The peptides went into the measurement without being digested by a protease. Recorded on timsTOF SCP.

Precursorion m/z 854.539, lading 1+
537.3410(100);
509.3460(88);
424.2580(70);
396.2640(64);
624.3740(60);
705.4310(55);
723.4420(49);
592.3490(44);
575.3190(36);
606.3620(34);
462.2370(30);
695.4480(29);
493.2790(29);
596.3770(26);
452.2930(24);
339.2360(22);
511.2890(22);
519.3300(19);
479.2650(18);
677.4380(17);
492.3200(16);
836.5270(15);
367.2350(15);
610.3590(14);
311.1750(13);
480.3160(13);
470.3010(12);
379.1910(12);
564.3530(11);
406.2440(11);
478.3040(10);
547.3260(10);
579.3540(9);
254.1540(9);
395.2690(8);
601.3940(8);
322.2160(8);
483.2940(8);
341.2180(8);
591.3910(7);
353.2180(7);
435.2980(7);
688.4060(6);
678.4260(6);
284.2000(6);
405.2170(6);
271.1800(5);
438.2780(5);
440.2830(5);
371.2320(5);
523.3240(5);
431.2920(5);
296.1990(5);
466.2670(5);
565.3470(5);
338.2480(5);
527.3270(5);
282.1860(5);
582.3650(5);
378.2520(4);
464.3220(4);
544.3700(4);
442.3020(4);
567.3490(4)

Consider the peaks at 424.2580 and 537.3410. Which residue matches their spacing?
The spacing comes out at 113.0830. That corresponds to leucine or isoleucine (L/I), residue mass 113.0841.

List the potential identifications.
GPVGLLSVL (very likely, 95%)

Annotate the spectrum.
254.1540 = b3; 284.2000 = int GLL; 311.1750 = b4; 367.2350 = int PVGL; 371.2320 = int GLLS; 396.2640 = a5; 406.2440 = b5-H2O; 424.2580 = b5; 431.2920 = y4; 480.3160 = int PVGLL; 509.3460 = a6; 519.3300 = b6-H2O; 537.3410 = b6; 544.3700 = y5; 567.3490 = int PVGLLS; 596.3770 = a7; 601.3940 = y6; 606.3620 = b7-H2O; 624.3740 = b7; 695.4480 = a8; 705.4310 = b8-H2O; 723.4420 = b8; 836.5270 = parent-H2O

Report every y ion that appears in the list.
y4, y5 and y6.

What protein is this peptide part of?
Squalene monooxygenase (SQLE, Q14534), residues 504 to 512.